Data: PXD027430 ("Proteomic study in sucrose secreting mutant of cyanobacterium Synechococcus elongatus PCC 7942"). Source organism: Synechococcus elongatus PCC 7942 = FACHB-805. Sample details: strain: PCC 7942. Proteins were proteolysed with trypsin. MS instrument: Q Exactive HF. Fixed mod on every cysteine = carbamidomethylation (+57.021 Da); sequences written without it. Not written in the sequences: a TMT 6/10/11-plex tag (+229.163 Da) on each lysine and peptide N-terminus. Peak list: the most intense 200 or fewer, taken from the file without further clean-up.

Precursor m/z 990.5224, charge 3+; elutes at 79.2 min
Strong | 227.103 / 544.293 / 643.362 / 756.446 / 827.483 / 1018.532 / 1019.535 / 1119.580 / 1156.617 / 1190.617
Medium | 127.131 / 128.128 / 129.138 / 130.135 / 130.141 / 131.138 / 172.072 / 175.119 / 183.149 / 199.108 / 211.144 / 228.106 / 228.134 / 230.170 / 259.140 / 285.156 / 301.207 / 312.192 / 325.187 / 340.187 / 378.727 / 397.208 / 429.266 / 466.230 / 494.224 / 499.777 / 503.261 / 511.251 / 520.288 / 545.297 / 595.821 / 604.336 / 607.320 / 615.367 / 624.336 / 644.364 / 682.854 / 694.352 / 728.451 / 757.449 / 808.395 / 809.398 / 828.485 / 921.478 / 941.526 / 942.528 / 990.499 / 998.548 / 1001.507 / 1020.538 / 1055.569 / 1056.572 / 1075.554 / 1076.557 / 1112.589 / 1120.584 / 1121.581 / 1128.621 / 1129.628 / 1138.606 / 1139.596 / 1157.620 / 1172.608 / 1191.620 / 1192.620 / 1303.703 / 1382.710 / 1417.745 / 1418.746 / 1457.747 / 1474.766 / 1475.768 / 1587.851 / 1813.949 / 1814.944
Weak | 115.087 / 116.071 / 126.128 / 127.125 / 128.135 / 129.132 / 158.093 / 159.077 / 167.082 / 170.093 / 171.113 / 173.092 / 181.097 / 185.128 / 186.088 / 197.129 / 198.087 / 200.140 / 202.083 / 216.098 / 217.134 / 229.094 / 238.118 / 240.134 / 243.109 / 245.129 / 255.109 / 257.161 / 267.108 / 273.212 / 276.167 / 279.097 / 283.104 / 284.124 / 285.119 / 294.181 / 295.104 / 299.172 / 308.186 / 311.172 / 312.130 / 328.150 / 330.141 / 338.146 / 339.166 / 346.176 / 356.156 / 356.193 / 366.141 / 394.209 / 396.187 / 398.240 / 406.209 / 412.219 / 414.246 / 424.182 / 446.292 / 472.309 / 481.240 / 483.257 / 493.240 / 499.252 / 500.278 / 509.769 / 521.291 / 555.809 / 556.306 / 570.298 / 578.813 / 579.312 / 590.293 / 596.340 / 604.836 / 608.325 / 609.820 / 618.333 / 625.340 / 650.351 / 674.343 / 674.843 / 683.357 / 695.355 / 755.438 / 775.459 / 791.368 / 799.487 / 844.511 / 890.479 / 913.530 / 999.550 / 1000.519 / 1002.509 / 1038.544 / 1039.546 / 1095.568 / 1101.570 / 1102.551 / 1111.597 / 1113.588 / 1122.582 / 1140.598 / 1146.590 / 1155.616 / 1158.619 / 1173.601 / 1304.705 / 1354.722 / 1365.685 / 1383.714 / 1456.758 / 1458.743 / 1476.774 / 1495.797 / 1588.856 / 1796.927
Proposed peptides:
1. AQDVIANGGTPEIGNLATPINSSPFTR: very high, 99%
PTMs: only the fixed ones
Theoretical neutral mass: 2968.5457 Da
Precursor mass error: -0.1 ppm
Explained intensity: 86%
Bonds covered: 24 of 26
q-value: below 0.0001
Protein's organism: Synechococcus elongatus
Residues the ladder does not order: P11-E12, P24-F25
Ion assignments: 126.128 reporter | 127.125 reporter | 127.131 reporter | 128.128 reporter | 128.135 reporter | 129.132 reporter | 129.138 reporter | 130.135 reporter | 130.141 reporter | 131.138 reporter | 158.093 y(1)-NH3 | 159.077 internal-GT | 171.113 internal-IG | 172.072 internal-NG | 173.092 internal-AT | 175.119 y(1) | 181.097 internal-TP-H2O | 183.149 internal-PI-CO | 185.128 internal-IA | 186.088 internal-AN | 198.087 internal-GGT-H2O | 199.108 internal-TP | 200.140 internal-NL-CO | 202.083 internal-NS | 211.144 internal-PI | 216.098 internal-GGT | 217.134 internal-PF-CO | 227.103 internal-PE | 228.106 internal-PE 13C | 228.134 internal-NL | 229.094 internal-NGG | 230.170 intact tag | 243.109 internal-ANG | 245.129 internal-PF | 259.140 y(2)-NH3 | 273.212 a(1) | 276.167 y(2) | 285.156 internal-IGN | 294.181 internal-TPI-H2O | 299.172 internal-IAN | 301.207 b(1) | 312.192 internal-TPI | 325.187 internal-PIN | 328.150 internal-TPE | 330.141 internal-NGGT | 339.166 y(6)-NH3++ | 340.187 internal-PEI | 346.176 internal-PFT | 356.193 internal-IANG | 396.187 y(7)-NH3++ | 397.208 internal-PEIG | 398.240 internal-VIAN | 406.209 y(3)-NH3 | 412.219 internal-PINS | 429.266 b(2) | 499.252 internal-PINSS | 503.261 y(4)-NH3 | 509.769 y(9)++ | 511.251 internal-PEIGN | 520.288 y(4) | 521.291 y(4) 13C | 544.293 b(3) | 545.297 b(3) 13C | 590.293 y(5)-NH3 | 607.320 y(5) | 608.325 y(5) 13C | 615.367 a(4) | 624.336 internal-PEIGNL | 625.340 internal-PEIGNL 13C | 643.362 b(4) | 644.364 b(4) 13C | 694.352 y(6) | 695.355 y(6) 13C | 728.451 a(5) | 756.446 b(5) | 757.449 b(5) 13C | 791.368 y(7)-NH3 | 799.487 a(6) | 808.395 y(7) | 809.398 y(7) 13C | 827.483 b(6) | 828.485 b(6) 13C | 913.530 a(7) | 921.478 y(8) | 941.526 b(7) | 942.528 b(7) 13C | 998.548 b(8) | 999.550 b(8) 13C | 1000.519 y(9)-H2O | 1001.507 y(9)-NH3 | 1002.509 y(9)-NH3 13C | 1018.532 y(9) | 1019.535 y(9) 13C | 1020.538 y(9) 13C2 | 1038.544 b(9)-NH3 | 1039.546 b(9)-NH3 13C | 1055.569 b(9) | 1056.572 b(9) 13C | 1101.570 y(10)-H2O | 1102.551 y(10)-NH3 | 1119.580 y(10) | 1120.584 y(10) 13C | 1121.581 y(10) 13C2 | 1122.582 y(10) 13C3 | 1128.621 a(10) | 1129.628 a(10) 13C | 1138.606 b(10)-H2O | 1156.617 b(10) | 1157.620 b(10) 13C | 1158.619 b(10) 13C2 | 1172.608 y(11)-H2O | 1173.601 y(11)-H2O 13C | 1190.617 y(11) | 1191.620 y(11) 13C | 1192.620 y(11) 13C2 | 1303.703 y(12) | 1304.705 y(12) 13C | 1354.722 a(12) | 1365.685 b(12)-NH3 | 1382.710 b(12) | 1383.714 b(12) 13C | 1417.745 y(13) | 1418.746 y(13) 13C | 1456.758 y(14)-H2O | 1457.747 y(14)-NH3 | 1458.743 y(14)-NH3 13C | 1474.766 y(14) | 1475.768 y(14) 13C | 1476.774 y(14) 13C2 | 1495.797 b(13) | 1587.851 y(15) | 1588.856 y(15) 13C | 1796.927 y(17)-NH3 | 1813.949 y(17) | 1814.944 y(17) 13C